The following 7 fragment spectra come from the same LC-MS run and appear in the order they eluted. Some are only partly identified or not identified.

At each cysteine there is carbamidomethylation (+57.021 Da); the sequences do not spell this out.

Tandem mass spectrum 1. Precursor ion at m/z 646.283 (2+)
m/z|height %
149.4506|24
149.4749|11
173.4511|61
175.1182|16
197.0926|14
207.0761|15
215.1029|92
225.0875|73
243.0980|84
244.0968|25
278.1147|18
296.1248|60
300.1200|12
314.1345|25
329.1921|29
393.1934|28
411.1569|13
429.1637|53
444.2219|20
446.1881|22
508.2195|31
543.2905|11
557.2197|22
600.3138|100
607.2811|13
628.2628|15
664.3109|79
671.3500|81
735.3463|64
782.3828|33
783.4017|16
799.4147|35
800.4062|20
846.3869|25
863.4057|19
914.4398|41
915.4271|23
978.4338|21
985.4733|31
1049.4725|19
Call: (+26)-ESADQAGVDAM(ox)R (fairly high, 90%)
Calculated monoisotopic mass: 1290.5510 Da
Marked peaks: y6-CH4SO at 600.3138, a2 at 215.1029, b2 at 243.0980, y7-CH4SO at 671.3500, y6 at 664.3109, b2-H2O at 225.0875, y7 at 735.3463, b3-H2O at 296.1248, b4 at 429.1637, y9-CH4SO at 914.4398, y10-CH4SO at 985.4733, y4 at 508.2195, y3-CH4SO at 329.1921, y3 at 393.1934, y8-NH3 at 846.3869, b3 at 314.1345, b5 at 557.2197, y9 at 978.4338, y4-CH4SO at 444.2219, y8 at 863.4057, y10 at 1049.4725, y1 at 175.1182, b6 at 628.2628, y5 at 607.2811, b4-H2O at 411.1569, y5-CH4SO at 543.2905

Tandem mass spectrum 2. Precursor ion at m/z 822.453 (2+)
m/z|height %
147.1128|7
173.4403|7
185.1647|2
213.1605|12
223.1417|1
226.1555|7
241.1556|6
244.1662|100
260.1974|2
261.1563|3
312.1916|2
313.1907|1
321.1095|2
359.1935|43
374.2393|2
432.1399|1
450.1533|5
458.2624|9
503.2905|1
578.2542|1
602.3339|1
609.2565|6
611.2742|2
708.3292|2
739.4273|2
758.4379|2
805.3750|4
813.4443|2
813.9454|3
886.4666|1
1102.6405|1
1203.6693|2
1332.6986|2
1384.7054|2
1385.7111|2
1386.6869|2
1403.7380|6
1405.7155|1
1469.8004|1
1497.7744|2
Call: (ac)-VVAETSTRPVNTSIK (fairly high, 85%)
Calculated monoisotopic mass: 1642.8890 Da
Marked peaks: a2 at 213.1605, y1 at 147.1128, y13 at 1403.7380, b2 at 241.1556, parent-NH3++ at 813.9454, y13-H2O at 1385.7111, b3 at 312.1916, b13 at 1384.7054, y11 at 1203.6693, y12 at 1332.6986, y2 at 260.1974, parent-H2O++ at 813.4443, y7 at 758.4379, b14 at 1497.7744, y10 at 1102.6405, b2-H2O at 223.1417, a14 at 1469.8004, b8 at 886.4666, y11++ at 602.3339

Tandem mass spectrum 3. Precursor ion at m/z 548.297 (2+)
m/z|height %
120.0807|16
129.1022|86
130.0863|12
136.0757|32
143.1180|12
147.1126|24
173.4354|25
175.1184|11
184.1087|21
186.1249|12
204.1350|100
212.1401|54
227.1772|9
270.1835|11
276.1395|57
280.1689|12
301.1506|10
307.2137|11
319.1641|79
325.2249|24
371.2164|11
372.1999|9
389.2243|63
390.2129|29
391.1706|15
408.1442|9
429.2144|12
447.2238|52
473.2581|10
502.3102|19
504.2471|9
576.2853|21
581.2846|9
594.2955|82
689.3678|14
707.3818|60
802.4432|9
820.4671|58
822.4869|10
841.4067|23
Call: M(ox)KLIFGAN(deam)GK (high, 99%)
Calculated monoisotopic mass: 1094.5794 Da
Marked peaks: y2 at 204.1350, y1-H2O at 129.1022, y6 at 594.2955, y3 at 319.1641, b3 at 389.2243, y7 at 707.3818, y8 at 820.4671, b2 at 276.1395, b2-CH4SO at 212.1401, y5 at 447.2238, b3-CH4SO at 325.2249, y1 at 147.1126, b4 at 502.3102, imm. F at 120.0807, b6-NH3 at 689.3678, y2-H2O at 186.1249, y1-NH3 at 130.0863, b3-H2O at 371.2164, y3-H2O at 301.1506, b3-NH3 at 372.1999, internal LI at 227.1772

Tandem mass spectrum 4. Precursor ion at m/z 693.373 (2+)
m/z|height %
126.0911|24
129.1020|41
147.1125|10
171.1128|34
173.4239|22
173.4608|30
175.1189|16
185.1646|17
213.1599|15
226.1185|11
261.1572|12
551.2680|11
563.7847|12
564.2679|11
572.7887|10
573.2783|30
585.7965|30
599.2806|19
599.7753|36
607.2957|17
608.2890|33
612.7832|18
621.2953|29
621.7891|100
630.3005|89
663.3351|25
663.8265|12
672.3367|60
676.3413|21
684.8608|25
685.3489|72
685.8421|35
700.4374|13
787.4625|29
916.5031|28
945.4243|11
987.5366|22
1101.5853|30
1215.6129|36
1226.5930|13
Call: (ac)-KNNAESGIELLR (medium, 80%)
Marked peaks: y11 at 1215.6129, b1 at 171.1128, y10 at 1101.5853, y7 at 787.4625, y8 at 916.5031, parent-NH3++ at 684.8608, y9 at 987.5366, b5 at 599.2806, y1 at 175.1189, y6 at 700.4374

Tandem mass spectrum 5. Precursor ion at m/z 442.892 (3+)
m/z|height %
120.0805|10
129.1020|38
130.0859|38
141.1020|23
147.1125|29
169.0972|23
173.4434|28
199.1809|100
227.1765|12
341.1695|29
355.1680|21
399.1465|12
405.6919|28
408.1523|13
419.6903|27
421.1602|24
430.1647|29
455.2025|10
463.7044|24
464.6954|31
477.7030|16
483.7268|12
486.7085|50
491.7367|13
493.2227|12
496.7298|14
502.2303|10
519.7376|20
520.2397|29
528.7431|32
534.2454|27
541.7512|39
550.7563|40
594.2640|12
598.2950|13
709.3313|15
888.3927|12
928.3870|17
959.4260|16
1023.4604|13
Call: IIPAFEEATGIK with a calcium ion in place of two protons (+37.947 Da) (unlocalised) (low, 40%)
Marked peaks: a2 at 199.1809, y10++ at 550.7563, y10-H2O++ at 541.7512, y1-H2O at 129.1020, y1-NH3 at 130.0859, y1 at 147.1125, b6 at 709.3313, y11-H2O++ at 598.2950, b2 at 227.1765, y9-H2O++ at 493.2227, imm. F at 120.0805, y9++ at 502.2303

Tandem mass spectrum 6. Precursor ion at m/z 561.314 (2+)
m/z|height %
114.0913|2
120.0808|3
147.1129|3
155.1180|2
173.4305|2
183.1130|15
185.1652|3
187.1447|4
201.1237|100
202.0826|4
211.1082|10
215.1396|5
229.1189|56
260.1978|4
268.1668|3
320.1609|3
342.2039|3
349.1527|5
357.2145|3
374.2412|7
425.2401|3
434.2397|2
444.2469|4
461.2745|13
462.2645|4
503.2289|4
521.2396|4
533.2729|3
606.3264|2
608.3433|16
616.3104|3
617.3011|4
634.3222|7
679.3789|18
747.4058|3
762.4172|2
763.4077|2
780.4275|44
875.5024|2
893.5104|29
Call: (ac)-SVITAFSNIK (fairly high, 85%)
Calculated monoisotopic mass: 1120.6128 Da
Marked peaks: a2 at 201.1237, b2 at 229.1189, y7 at 780.4275, y8 at 893.5104, y6 at 679.3789, y5 at 608.3433, y4 at 461.2745, b2-H2O at 211.1082, y3 at 374.2412, internal IT at 215.1396, internal FSN at 349.1527, internal IT-CO at 187.1447, y2 at 260.1978, y4-NH3 at 444.2469, internal SN at 202.0826, y3-NH3 at 357.2145, y1 at 147.1129, internal TAF at 320.1609, b4-H2O at 425.2401, imm. F at 120.0808, b3 at 342.2039, y8-H2O at 875.5024, y7-H2O at 762.4172, y7-NH3 at 763.4077

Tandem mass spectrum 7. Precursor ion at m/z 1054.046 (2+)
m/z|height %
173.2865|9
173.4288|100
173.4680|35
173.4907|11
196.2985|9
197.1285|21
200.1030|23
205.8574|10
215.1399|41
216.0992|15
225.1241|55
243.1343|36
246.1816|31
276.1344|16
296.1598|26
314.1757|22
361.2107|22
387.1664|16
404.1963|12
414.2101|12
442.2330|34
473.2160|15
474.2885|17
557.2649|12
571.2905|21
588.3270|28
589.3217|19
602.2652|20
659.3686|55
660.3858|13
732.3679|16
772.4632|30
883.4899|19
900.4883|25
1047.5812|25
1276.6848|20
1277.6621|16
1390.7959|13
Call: (fo)-TLAQFQNTQFQIANLDVK (fairly high, 85%)
Calculated monoisotopic mass: 2106.0746 Da
Marked peaks: y6 at 659.3686, b2-H2O at 225.1241, a2 at 215.1399, b2 at 243.1343, b4 at 442.2330, y2 at 246.1816, y7 at 772.4632, y5 at 588.3270, b3-H2O at 296.1598, y9 at 1047.5812, internal AQ at 200.1030, b3 at 314.1757, y3 at 361.2107, b5-H2O at 571.2905, y11 at 1276.6848, y8-NH3 at 883.4899, y4 at 474.2885, internal QF at 276.1344, internal NT at 216.0992, internal QFQ at 404.1963

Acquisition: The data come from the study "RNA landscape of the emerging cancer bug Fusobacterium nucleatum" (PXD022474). This one is from Fusobacterium nucleatum subsp. nucleatum ATCC 23726. Enzyme used for proteolysis: trypsin. The instrument was Orbitrap Fusion, and the fragmentation method was HCD.